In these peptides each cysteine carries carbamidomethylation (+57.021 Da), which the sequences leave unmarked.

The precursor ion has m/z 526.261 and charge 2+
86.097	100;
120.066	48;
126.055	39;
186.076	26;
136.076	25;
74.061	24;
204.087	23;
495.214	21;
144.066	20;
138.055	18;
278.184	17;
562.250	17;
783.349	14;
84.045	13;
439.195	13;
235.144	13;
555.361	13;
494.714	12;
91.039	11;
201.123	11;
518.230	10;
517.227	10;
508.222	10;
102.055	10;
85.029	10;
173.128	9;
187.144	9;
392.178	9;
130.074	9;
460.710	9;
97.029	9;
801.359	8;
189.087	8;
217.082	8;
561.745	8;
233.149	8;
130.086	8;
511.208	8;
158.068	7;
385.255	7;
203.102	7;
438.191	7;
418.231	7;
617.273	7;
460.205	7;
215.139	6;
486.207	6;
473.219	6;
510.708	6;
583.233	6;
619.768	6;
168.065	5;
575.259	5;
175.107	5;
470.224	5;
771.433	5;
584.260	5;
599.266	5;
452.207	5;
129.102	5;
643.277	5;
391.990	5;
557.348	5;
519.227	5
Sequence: VTDATETTIT, probability 75%
Observed mass: 1050.507 Da
Explained peaks:
  120.066 y1
  233.149 y2
  201.123 b2
  617.273 b6
  102.055 y1-H2O
  215.139 y2-H2O
  470.224 b5-H2O
  599.266 b6-H2O
  801.359 b8-H2O
  173.128 a2
  74.061 immonium T
  84.045 immonium E-H2O
  86.097 immonium L/I

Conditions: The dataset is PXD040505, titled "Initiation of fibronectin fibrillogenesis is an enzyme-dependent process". The sample derives from Homo sapiens. For digestion, trypsin was used. Fragmentation technique: HCD.